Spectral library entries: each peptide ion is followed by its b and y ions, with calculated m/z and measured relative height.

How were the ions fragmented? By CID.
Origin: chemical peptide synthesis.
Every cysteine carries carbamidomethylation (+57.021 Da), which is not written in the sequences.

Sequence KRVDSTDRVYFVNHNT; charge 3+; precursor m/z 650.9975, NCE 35
186.087 / 0.12 y3++
234.108 / 2.89 y2
243.109 / 2.63 y4++
250.153 / 1.23 b4++
285.203 / 2.06 b2
344.193 / 1.18 b6++
366.177 / 2.46 y6++
371.167 / 6.60 y3
384.272 / 1.21 b3
401.706 / 1.28 b7++
447.709 / 2.63 y7++
479.757 / 6.40 b8++
485.210 / 6.23 y4
497.243 / 2.48 y8++
499.299 / 24.58 b4
529.291 / 6.73 b9++
575.294 / 18.47 y9++
584.279 / 6.93 y5
586.331 / 3.67 b5
632.807 / 40.36 y10++
683.331 / 1.66 y11++
684.357 / 16.36 b11++
687.378 / 2.73 b6
726.847 / 12.77 y12++
731.347 / 4.20 y6
733.891 / 47.00 b12++
784.360 / 2.31 y13++
790.913 / 88.13 b13++
802.405 / 23.45 b7
833.895 / 5.15 y14++
859.442 / 100.00 b14++
894.410 / 3.38 y7
911.945 / 7.01 y15++
916.464 / 10.83 b15++
958.506 / 1.17 b8
993.479 / 2.54 y8
1057.575 / 1.22 b9
1149.580 / 0.18 y9
1220.638 / 0.80 b10
1367.707 / 0.09 b11
1580.818 / 0.06 b13

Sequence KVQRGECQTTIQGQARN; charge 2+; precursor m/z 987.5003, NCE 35
360.199 / 14.16 y3
544.269 / 9.48 b9++
545.279 / 45.36 y5
558.791 / 32.15 y10++
673.338 / 36.13 y6
698.394 / 100.00 b6
703.328 / 8.71 y12++
786.422 / 49.00 y7
809.889 / 13.85 y14++
843.423 / 11.46 b15++
858.425 / 8.87 b7
873.919 / 7.72 y15++
887.469 / 33.06 y8
921.474 / 48.19 b16++
923.453 / 22.63 y16++
1276.606 / 89.36 y11
1301.663 / 50.68 b11
1405.649 / 20.50 y12
1429.722 / 31.01 b12
1462.670 / 94.63 y13
1614.802 / 14.65 b14
1685.839 / 12.71 b15

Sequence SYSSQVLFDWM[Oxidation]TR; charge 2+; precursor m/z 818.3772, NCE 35
251.103 / 1.41 b2
276.167 / 3.52 y2
338.135 / 2.05 b3
423.202 / 10.71 y3
425.167 / 0.81 b4
436.192 / 0.79 y6++
542.268 / 0.19 y8++
553.225 / 5.19 b5
606.298 / 1.57 y9++
609.281 / 29.05 y4
649.814 / 1.78 y10++
652.294 / 19.60 b6
693.330 / 5.85 y11++
724.308 / 68.60 y5
765.378 / 19.86 b7
774.861 / 0.94 y12++
871.377 / 96.48 y6
912.446 / 18.31 b8
984.461 / 100.00 y7
1027.473 / 13.39 b9
1083.529 / 35.23 y8
1211.588 / 6.29 y9
1213.552 / 7.73 b10
1298.620 / 5.90 y10
1360.588 / 5.23 b11
1385.652 / 4.57 y11
1461.635 / 3.16 b12

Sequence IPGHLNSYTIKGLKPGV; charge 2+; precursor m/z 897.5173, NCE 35
272.160 / 2.87 y3
400.255 / 5.22 y4
405.224 / 3.90 b4
406.274 / 0.98 y8++
492.251 / 0.25 b9++
513.340 / 2.13 y5
518.309 / 5.91 b5
570.361 / 6.84 y6
612.840 / 1.72 b11++
632.352 / 7.31 b6
641.351 / 19.62 b12++
695.409 / 2.16 y13++
697.893 / 24.27 b13++
698.456 / 17.07 y7
719.383 / 2.10 b7
761.941 / 100.00 b14++
763.938 / 13.73 y14++
792.449 / 14.31 y15++
810.467 / 6.34 b15++
811.540 / 3.57 y8
838.978 / 13.35 b16++
840.975 / 36.40 y16++
882.447 / 3.74 b8

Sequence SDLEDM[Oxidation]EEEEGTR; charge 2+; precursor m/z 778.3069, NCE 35
276.167 / 4.23 y2
316.150 / 10.85 b3
333.188 / 28.27 y3
425.183 / 13.51 y7++
445.193 / 21.44 b4
462.231 / 38.26 y4
556.214 / 7.09 y9++
560.220 / 17.75 b5
591.273 / 38.60 y5
620.735 / 12.52 y10++
677.277 / 87.79 y11++
707.255 / 16.61 b6
720.316 / 41.77 y6
836.298 / 15.05 b7
849.358 / 39.33 y7
965.340 / 23.77 b8
996.394 / 50.10 y8
1094.383 / 25.61 b9
1111.421 / 100.00 y9
1223.426 / 29.10 b10
1240.463 / 37.79 y10
1280.447 / 6.10 b11
1353.547 / 2.43 y11
1381.495 / 12.49 b12